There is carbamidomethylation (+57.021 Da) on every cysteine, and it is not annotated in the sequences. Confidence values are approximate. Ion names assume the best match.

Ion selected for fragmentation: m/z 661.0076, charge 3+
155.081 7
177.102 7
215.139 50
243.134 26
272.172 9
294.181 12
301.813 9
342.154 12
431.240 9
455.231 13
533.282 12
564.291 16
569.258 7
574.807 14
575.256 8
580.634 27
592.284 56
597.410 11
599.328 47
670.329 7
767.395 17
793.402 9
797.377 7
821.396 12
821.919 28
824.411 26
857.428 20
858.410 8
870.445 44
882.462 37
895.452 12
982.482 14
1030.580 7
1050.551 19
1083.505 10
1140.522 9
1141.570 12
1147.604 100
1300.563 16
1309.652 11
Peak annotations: 294.181: y2 +FK; 431.240: y3 +H; 599.328: y5 +PA; 882.462: y7 +PW; 1050.551: y9 +PA; 1147.604: y10 +P; 243.134: b2 +IE; 215.139: a2; 592.284: internal PGSVNH
Interpretation: IEPGSVNHPPAPWPAHFK [0.90]
Elemental formula: C94H133N25O23; Monoisotopic mass: 1980.0006 Da; Matched intensity: 46%; Bonds covered: 7 of 17; Protein match: FAD/NAD(P)-binding domain-containing protein (SMACR_05687, A0A8S8ZW16); Taxon: Sordaria macrospora; Neutral mass: 1980.001 Da; Order not fixed by the main ion series: I1-E2, P3-H8, P10-A11, P12-W13, P14-A15, F17-K18

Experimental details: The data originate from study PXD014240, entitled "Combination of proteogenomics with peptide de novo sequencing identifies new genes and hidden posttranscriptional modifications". Organism of origin: Sordaria macrospora. The sample: strain: R19027 (wild type); genotype: wild type; genome: PRJNA391581; material: mycelium; time: 7 days; medium: BMM liquid medium; method: trypsin digestion, pH 8. Peptides were generated by digestion with trypsin.